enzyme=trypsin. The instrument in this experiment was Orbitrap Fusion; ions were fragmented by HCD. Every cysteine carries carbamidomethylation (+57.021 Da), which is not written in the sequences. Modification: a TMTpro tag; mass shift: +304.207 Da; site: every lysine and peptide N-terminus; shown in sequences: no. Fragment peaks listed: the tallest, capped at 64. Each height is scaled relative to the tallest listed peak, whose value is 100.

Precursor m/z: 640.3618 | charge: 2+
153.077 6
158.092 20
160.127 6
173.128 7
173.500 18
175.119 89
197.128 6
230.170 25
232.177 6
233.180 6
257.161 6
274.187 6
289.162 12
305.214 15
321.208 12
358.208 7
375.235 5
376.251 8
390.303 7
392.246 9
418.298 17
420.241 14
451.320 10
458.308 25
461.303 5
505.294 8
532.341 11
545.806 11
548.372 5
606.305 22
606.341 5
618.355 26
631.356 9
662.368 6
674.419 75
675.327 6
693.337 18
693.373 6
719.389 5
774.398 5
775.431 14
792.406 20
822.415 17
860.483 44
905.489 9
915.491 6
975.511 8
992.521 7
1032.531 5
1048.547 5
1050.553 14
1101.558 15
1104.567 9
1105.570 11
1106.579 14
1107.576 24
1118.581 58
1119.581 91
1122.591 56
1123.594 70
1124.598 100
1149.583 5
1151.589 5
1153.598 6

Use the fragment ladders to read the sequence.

The neutral mass calculated from the precursor m/z 640.3618 and charge 2+ is 1278.709 Da.

y-ion ladder, read starting at the C-terminus, from H2O plus a proton (19.018):
y1 175.119: +156.101 = R
y? 458.308: +283.189 = a gap, left open
y? 775.431: +317.123 = a gap that may be M + W (this step gives no order)
Gap from the last y ion to MH+: 504.29 = a gap that may be A + E, after taking off the terminal +304.21 (this step gives no order)

b ladder, starting at 1.007 for a proton, read from the N-terminus:
b1 376.251: +375.244 = A with the terminal +304.21
b2 505.294: +129.043 = E
b3 606.341: +101.047 = T
b4 693.373: +87.032 = S
b5 822.415: +129.042 = E
b7 992.521: +170.106 = a gap that may be A + V, or G + L/I (this step gives no order)
Gap between the last b ion and the whole peptide (MH+, less water): 269.18 = a gap that may be L/I + R (this step gives no order)

Given the precursor mass, the b ion at 992.521 and the y ion at 175.119 break bonds that are 113.08 apart: L/I

So far the sequence reads AETSE[170.106]LR, with masses in place of the unread parts. Any L could be I.

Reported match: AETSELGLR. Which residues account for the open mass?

170.106 Da is LG, whose residues add up to 170.106.
Peptide mass: 1278.710 Da (calculated).

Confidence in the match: 99%
Identified fragments: y1 at 175.119, y4 at 458.308, y1-NH3 at 158.092, b5 at 822.415, tag ion at 305.214, y7 at 775.431, parent-H2O 2+ at 631.356, b2 at 505.294, b1 at 376.251, b7 at 992.521, b4 at 693.373, b3 at 606.341